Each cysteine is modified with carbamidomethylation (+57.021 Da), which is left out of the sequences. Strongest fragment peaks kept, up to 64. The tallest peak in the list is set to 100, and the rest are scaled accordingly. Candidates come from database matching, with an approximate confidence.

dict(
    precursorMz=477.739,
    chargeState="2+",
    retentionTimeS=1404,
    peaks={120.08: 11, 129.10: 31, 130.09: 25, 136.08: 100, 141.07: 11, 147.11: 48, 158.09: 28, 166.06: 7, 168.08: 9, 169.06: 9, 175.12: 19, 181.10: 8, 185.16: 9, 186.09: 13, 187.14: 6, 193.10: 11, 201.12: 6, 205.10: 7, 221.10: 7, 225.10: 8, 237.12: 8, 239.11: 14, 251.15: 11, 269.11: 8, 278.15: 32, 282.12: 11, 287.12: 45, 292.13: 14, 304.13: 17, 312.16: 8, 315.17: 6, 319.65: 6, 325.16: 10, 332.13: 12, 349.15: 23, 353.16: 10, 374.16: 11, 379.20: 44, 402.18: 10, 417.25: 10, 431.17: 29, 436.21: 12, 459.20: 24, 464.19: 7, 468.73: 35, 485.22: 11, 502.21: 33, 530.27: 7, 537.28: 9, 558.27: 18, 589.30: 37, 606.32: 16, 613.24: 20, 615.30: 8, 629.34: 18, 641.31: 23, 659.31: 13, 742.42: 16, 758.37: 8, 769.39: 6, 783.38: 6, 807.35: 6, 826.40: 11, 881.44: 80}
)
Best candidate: QGYQVTMK
Estimated probability: 0.99
Mods: none
Elemental formula: C41H67N11O13S
Calculated mass: 953.4641 Da
Bond coverage: 6 of 7
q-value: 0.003
Source protein: Ornithine transcarbamylase, mitochondrial (Otc, P11725)
Position in protein: 282-289
Taxon: Mus musculus
Specificity: one end was not made by the enzyme
Order taken from the database: Q4-V5
What each peak is:
| m/z | ion |
|---|---|
| 147.11 | y1 |
| 278.15 | y2 |
| 379.20 | y3 |
| 606.32 | y5 |
| 769.39 | y6 |
| 826.40 | y7 |
| 186.09 | b2 |
| 349.15 | b3 |
| 129.10 | y1-H2O |
| 130.09 | y1-NH3 |
| 589.30 | y5-NH3 |
| 168.08 | b2-H2O |
| 169.06 | b2-NH3 |
| 332.13 | b3-NH3 |
| 459.20 | b4-H2O |
| 558.27 | b5-H2O |
| 659.31 | b6-H2O |
| 158.09 | a2 |
| 468.73 | precursor-H2O 2+ |
| 201.12 | int VT |
| 292.13 | int YQ |
| 136.08 | Imm-Y |

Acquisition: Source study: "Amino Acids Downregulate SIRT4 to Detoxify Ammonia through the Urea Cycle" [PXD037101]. Sample: Mus musculus. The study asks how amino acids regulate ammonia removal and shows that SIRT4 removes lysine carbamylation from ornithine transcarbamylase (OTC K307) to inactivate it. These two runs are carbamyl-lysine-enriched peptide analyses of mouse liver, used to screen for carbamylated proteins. Recorded for this sample: material: liver; extract: carbamyl-lysine peptide immunoenrichment. Proteins were proteolysed with trypsin. Instrument: Orbitrap Fusion Lumos (fragmentation by HCD).